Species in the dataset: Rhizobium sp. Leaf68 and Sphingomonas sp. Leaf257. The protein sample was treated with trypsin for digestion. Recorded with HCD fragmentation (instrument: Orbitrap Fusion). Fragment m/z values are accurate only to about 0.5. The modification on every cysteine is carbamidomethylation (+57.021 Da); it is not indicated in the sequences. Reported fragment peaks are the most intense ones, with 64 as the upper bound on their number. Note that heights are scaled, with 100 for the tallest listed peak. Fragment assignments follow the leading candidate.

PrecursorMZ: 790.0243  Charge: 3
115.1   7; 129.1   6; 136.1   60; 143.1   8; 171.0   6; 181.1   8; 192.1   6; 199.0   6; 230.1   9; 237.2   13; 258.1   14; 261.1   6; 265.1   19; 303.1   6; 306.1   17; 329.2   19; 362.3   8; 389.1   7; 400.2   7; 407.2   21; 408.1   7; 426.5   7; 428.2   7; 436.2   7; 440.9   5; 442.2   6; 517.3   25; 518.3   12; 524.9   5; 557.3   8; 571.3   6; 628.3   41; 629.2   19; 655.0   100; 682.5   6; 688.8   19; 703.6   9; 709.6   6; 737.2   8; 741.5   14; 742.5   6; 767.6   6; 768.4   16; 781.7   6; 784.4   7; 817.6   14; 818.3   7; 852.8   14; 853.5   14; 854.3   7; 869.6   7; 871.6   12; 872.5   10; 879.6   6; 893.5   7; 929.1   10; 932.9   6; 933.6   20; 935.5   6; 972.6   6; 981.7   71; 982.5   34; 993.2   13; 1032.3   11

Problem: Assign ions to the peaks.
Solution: 655.0 y17+++, 981.7 y17++, 136.1 imm. Y, 628.3 y5-H2O, 517.3 y4, 407.2 b4, 629.2 y5-H2O 13C, 306.1 b3, 817.6 y14++, 852.8 y15++ or b16-H2O++, 518.3 y4 13C, 871.6 y7, 1032.3 y18++, 703.6 y12++, 143.1 b2, 389.1 b4-H2O, 115.1 a2, 408.1 b4 13C, 129.1 y1-H2O, 932.9 y16++

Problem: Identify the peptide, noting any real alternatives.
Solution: AAYTPCAVETSEGCPKEPSWK
Assignment confidence: 99%

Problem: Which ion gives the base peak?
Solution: Peak at m/z 655.0, assigned y17+++: the last 17 residues (PCAVETSEGCPKEPSWK), charge 3+.

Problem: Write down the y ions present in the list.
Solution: y4, y7, y12, y14, y16, y17 and y18.

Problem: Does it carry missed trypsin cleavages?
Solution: Count: 1. Location: after K16.

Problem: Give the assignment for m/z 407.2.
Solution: m/z 407.2 corresponds to b4, i.e. the first 4 residues (AAYT), charge 1+.